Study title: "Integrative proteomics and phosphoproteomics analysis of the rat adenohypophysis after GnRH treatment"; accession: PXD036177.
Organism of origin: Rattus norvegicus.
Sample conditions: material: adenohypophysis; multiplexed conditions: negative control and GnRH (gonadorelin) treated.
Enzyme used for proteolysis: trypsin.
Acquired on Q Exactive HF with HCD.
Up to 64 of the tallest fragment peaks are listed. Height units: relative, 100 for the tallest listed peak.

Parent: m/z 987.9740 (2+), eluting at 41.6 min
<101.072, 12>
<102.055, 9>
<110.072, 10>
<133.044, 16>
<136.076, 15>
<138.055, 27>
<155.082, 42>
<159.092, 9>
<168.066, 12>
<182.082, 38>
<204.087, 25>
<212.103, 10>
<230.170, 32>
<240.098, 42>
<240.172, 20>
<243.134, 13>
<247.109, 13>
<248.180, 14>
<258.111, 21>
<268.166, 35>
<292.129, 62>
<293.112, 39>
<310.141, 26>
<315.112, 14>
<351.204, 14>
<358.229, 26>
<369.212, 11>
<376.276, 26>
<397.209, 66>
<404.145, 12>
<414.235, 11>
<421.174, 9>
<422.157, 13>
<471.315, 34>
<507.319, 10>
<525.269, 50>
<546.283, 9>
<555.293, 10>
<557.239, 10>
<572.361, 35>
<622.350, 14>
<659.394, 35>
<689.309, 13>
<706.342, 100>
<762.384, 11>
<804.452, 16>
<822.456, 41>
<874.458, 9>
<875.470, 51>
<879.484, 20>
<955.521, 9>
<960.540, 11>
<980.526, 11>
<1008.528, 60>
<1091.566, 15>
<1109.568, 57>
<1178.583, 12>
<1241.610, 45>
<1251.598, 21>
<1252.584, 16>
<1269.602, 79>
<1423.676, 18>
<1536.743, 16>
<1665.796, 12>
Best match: (tmt)-QITSYGETC(cam)PGLEQY
Estimated confidence: 99%
Mods: a TMT 6/10/11-plex tag on the N-terminus and carbamidomethylation on C9 | Precursor error: +4.6 ppm | Cleavages seen: 12 of 14 | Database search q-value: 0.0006 | Source protein: T-complex protein 1 subunit theta (Cct8, D4ACB8) | Position in protein: 422-436 | Precursor neutral mass: 1973.933 Da | Cleavage: one end was not made by the enzyme
Annotation: 101.072 imm. Q, 102.055 imm. E, 133.044 imm. C(cam), 136.076 imm. Y, 155.082 internal PG, 182.082 y1, 230.170 intact tag, 240.098 internal EQ-H2O, 243.134 internal LE, 258.111 internal EQ, 268.166 internal PGL, 292.129 y2-H2O, 293.112 y2-NH3, 310.141 y2, 315.112 internal C(cam)PG, 358.229 b1, 397.209 internal PGLE, 421.174 y3-H2O, 422.157 y3-NH3, 471.315 b2, 525.269 internal PGLEQ, 572.361 b3, 659.394 b4, 706.342 y6, 804.452 b5-H2O, 822.456 b5, 879.484 b6, 980.526 a7, 1008.528 b7, 1091.566 b8-H2O, 1109.568 b8, 1241.610 a9, 1251.598 b9-H2O, 1252.584 b9-NH3, 1269.602 b9, 1423.676 b11, 1665.796 b13